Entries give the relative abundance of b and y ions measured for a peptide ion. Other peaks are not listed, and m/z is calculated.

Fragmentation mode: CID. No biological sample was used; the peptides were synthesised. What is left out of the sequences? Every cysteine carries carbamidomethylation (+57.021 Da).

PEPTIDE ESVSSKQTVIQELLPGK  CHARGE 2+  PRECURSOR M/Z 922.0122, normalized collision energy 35
301.187[44] y3
414.271[12] y4
473.746[1] b9++
490.214[2] b5
498.808[2] y9++
527.355[7] y5
530.288[4] b10++
549.332[2] y10++
594.317[4] b11++
613.361[2] y11++
618.309[5] b6
656.398[12] y6
658.838[15] b12++
677.409[5] y12++
715.380[6] b13++
720.925[7] y13++
746.368[11] b7
764.441[22] y14++
771.922[7] b14++
784.456[20] y7
813.975[11] y15++
820.449[4] b15++
847.416[23] b8
848.959[14] b16++
857.491[52] y16++
897.540[36] y8
946.484[10] b9
996.609[14] y9
1059.568[14] b10
1097.656[30] y10
1187.627[4] b11
1225.715[33] y11
1316.669[11] b12
1353.810[7] y12
1429.753[16] b13
1440.842[5] y13
1527.874[4] y14
1542.837[100] b14
1696.912[1] b16

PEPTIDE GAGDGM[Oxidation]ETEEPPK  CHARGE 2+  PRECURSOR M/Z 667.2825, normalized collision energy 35
244.166[15] y2
301.114[5] b4
341.218[100] y3
358.136[1] b5
470.261[13] y4
517.229[3] y9++
574.742[1] y10++
599.304[10] y5
603.253[8] y11++
634.214[11] b7
700.351[1] y6
735.261[3] b8
829.394[2] y7
864.304[4] b9
976.429[9] y8
993.347[42] b10
1033.451[5] y9
1090.399[3] b11
1187.452[4] b12
1205.499[2] y11

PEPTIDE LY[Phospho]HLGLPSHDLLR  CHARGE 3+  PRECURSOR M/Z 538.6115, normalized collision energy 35
175.119[10] y1
201.147[11] y3++
247.594[3] b3++
288.203[4] y2
304.136[3] b4++
327.190[22] y5++
332.646[6] b5++
357.121[22] b2
370.706[9] y6++
389.188[4] b6++
401.287[16] y3
419.233[76] y7++
437.715[10] b7++
475.775[24] y8++
481.231[17] b8++
494.180[50] b3
504.285[41] y9++
516.314[100] y4
549.760[3] b9++
560.827[17] y10++
607.264[27] b4
629.357[30] y11++
653.373[18] y5
664.285[23] b5
720.358[12] b12++
740.405[18] y6
750.872[17] y12++
777.370[34] b6
837.458[21] y7
874.422[3] b7
961.454[4] b8
1007.563[2] y9
1120.647[1] y10
1213.540[1] b10

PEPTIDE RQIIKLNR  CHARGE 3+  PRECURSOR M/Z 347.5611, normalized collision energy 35
175.119[10] y1
199.629[2] b3++
201.627[6] y3++
256.171[1] b4++
265.674[13] y4++
285.167[15] b2
289.162[25] y2
322.216[6] y5++
376.761[12] b6++
398.251[72] b3
402.246[100] y3
433.782[4] b7++
442.787[14] y7++
511.335[65] b4
530.341[60] y4
639.430[8] b5
643.425[4] y5

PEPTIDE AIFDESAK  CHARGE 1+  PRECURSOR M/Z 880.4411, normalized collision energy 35
305.182[38] y3
332.197[10] b3
434.225[70] y4
447.224[16] b4
549.251[46] y5
576.266[22] b5
663.298[23] b6
696.320[100] y6
734.336[19] b7
809.404[7] y7